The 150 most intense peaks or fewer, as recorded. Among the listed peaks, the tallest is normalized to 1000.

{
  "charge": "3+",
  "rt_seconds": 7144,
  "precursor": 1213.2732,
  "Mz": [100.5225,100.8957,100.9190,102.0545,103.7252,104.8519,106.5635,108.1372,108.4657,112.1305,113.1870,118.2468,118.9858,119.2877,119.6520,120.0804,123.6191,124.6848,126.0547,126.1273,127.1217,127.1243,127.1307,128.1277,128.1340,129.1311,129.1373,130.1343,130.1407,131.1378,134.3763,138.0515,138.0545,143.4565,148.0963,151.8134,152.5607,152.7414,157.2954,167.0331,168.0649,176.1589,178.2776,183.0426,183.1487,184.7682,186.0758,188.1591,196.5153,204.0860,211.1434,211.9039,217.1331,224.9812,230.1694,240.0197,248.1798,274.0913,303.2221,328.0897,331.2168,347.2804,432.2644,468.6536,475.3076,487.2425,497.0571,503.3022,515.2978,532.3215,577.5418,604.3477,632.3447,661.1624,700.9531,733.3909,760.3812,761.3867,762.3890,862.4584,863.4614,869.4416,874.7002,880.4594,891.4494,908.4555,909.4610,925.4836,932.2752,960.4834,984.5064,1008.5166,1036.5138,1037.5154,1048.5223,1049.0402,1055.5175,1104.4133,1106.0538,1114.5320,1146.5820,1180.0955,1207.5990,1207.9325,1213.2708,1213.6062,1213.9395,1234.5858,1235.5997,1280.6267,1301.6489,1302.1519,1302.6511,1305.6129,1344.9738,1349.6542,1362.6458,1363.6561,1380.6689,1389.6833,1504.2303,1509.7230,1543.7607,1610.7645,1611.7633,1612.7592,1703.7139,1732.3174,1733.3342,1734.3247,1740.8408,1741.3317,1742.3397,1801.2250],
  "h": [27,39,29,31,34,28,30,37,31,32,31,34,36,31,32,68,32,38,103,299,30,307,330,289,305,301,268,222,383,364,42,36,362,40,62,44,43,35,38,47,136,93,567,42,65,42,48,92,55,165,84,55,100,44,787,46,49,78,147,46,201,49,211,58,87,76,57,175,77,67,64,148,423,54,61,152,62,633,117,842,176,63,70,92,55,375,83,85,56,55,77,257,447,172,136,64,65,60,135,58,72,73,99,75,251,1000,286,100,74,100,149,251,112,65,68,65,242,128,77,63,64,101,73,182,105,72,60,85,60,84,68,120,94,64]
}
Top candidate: [+229.1629]-TTAEEFQPFFNEK[+229.1629]TFGAGEADC[+57.0215]GLRPLF (firm)
Modified residues: a TMT 6/10/11-plex tag on the N-terminus, a TMT 6/10/11-plex tag on K13 and carbamidomethylation on C22
Chemical formula: C160[13C]8H247N37[15N]2O49S
Share of listed intensity explained: 71%
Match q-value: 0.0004
Source protein: Prothrombin (F2, A0A8C0SEK6)
Neutral mass: 3636.798 Da
Fragment ions: Imm-E (102.0545); Imm-F (120.0804); tag reporter (126.1273); tag reporter (127.1217); tag reporter (127.1243); tag reporter (127.1307); tag reporter (128.1277); tag reporter (128.1340); tag reporter (129.1311); tag reporter (129.1373); tag reporter (130.1343); tag reporter (130.1407); tag reporter (131.1378); internal PL-CO (183.1487); internal PL (211.1434); cleaved tag (230.1694); a1 (303.2221); b1 (331.2168); b2 (432.2644); a3 (475.3076); internal C[+57.0215]GLR (487.2425); b3 (503.3022); y4-NH3 (515.2978); y4 (532.3215); a4 (604.3477); b4 (632.3447); a5 (733.3909); b5 (761.3867); b5 isotope (762.3890); y7 (862.4584); y7 isotope (863.4614); a6 (880.4594); b6 (908.4555); b6 isotope (909.4610); y16++ (984.5064); a7 (1008.5166); b7 (1036.5138); b7 isotope (1037.5154); y9 (1048.5223); y17++ (1049.0402); y18++ (1106.0538); prec-NH3+++ (1207.5990); prec-NH3+++ isotope (1207.9325); prec+++ (1213.2708); prec+++ isotope (1213.6062); prec+++ 2nd isotope (1213.9395); y11 (1234.5858); y11 isotope (1235.5997); b9 (1280.6267); y21++ (1301.6489); y21++ isotope (1302.1519); y21++ 2nd isotope (1302.6511); y12 (1305.6129); y13 (1362.6458); y13 isotope (1363.6561); y14 (1509.7230); y15 (1610.7645); y15 isotope (1611.7633); y15 2nd isotope (1612.7592)

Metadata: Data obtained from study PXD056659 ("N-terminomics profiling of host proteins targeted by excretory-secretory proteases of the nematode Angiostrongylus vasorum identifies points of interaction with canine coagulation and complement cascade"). Species listed for the study: Canis lupus familiaris and Angiostrongylus vasorum. Sample conditions: material: serum; health: healthy; tmt channels: Angiostrongylus vasorum ESP-treated and PBS control, 5 dogs each; extract: post-polymer N-terminal peptides (TAILS). Proteins were cut into peptides with trypsin. MS/MS on Orbitrap Fusion Lumos, fragmentation by HCD.